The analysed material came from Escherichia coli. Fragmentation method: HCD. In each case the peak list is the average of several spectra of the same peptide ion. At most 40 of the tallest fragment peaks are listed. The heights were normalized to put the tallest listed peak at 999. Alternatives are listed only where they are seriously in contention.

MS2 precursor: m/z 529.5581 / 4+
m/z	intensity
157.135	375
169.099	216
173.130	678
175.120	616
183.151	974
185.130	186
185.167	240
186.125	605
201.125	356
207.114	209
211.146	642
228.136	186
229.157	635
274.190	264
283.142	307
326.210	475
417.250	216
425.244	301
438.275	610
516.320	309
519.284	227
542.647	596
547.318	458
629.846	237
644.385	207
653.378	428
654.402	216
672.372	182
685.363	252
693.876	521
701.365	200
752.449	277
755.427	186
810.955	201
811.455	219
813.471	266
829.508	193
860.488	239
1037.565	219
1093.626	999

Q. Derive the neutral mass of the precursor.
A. It comes to 2114.203 Da, via (m/z − 1.00728) × 4.

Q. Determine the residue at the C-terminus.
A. Arginine, i.e. R.

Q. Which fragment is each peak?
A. 175.120 y1, 417.250 y3, 516.320 y4, 653.378 y5, 752.449 y6, 1093.626 y9, 547.318 y9(2+), 810.955 y14(2+), 860.488 y15(2+), 186.125 b2, 169.099 b2-NH3, 425.244 int(PLVD), 811.455 y14(2+) M+1

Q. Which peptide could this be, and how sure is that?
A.
1. GKPLVDINGKPMIVHVLER (confident, 99%)